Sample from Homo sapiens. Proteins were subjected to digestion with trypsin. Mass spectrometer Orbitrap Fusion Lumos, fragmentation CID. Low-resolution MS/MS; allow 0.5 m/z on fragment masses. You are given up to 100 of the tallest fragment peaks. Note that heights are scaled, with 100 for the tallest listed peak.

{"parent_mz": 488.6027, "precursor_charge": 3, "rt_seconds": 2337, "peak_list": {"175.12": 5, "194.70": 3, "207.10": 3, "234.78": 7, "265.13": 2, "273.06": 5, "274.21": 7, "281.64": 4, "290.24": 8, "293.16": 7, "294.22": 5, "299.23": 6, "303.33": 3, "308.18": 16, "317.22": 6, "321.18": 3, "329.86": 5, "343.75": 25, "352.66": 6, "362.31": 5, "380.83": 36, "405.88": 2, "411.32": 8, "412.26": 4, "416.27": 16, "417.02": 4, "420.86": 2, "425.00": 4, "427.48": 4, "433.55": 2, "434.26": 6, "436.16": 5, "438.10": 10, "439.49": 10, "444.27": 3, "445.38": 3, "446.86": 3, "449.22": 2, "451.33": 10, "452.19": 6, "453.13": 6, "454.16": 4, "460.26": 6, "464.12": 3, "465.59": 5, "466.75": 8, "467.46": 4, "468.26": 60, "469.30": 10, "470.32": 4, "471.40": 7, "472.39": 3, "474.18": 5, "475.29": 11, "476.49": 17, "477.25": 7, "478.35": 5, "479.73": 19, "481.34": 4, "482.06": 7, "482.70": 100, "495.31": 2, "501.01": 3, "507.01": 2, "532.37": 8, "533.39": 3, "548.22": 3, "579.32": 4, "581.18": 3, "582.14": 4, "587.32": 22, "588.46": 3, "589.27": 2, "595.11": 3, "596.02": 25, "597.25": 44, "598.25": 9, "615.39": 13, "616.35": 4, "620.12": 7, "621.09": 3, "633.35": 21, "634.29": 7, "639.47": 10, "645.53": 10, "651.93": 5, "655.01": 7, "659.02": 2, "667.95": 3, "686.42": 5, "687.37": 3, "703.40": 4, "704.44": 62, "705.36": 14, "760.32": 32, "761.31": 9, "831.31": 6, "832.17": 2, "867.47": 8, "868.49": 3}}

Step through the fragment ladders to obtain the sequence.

The precursor ion at m/z 488.6027 carries charge 3+, so its neutral mass is 1462.786 Da.

y ions in order from the C-terminus, measured from water plus a proton (19.018):
y1 175.12: +156.10 = R
y2 274.21: +99.09 = V
y3 411.32: +137.11 = H
y4 468.26: +56.94 = G
y5 597.25: +128.99 = E
y6 760.32: +163.07 = Y
y7 831.31: +70.99 = A
From: last y ion; to: whole peptide (MH+); difference: 632.48 = a gap of unknown composition

b ions: N-terminus first, starting mass one proton (1.007):
b2 475.29: +474.28 = a gap that may be A + V, or G + L/I, after taking off the terminal +304.21 (this step gives no order)
b3 532.37: +57.08 = G
b4 633.35: +100.98 = T
b5 704.44: +71.09 = A
b6 867.47: +163.03 = Y

Reading, N- to C-terminus: [474.28]GTAYEGHVR (unresolved stretches are given as masses).

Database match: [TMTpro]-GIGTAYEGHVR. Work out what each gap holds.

The gap of 474.28 is [TMTpro]-GI, calculated 474.313.
Whole peptide: calculated 1462.785 Da, measured 1462.786.

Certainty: 99%
Labelled peaks:
175.12 → y1
274.21 → y2
290.24 → y5-H2O(2+)
343.75 → b5-H2O(2+)
380.83 → y6(2+)
411.32 → y3
416.27 → y7(2+)
468.26 → y4
469.30 → y4+i
475.29 → b2
482.70 → prec-H2O(3+)
532.37 → b3
533.39 → b3+i
596.02 → b9(2+)
597.25 → y5
598.25 → y5+i
615.39 → b4-H2O
616.35 → b4-H2O+i
633.35 → b4
634.29 → b4+i
645.53 → b10(2+)
704.44 → b5
705.36 → b5+i
760.32 → y6
761.31 → y6+i
831.31 → y7
832.17 → y7+i
867.47 → b6
868.49 → b6+i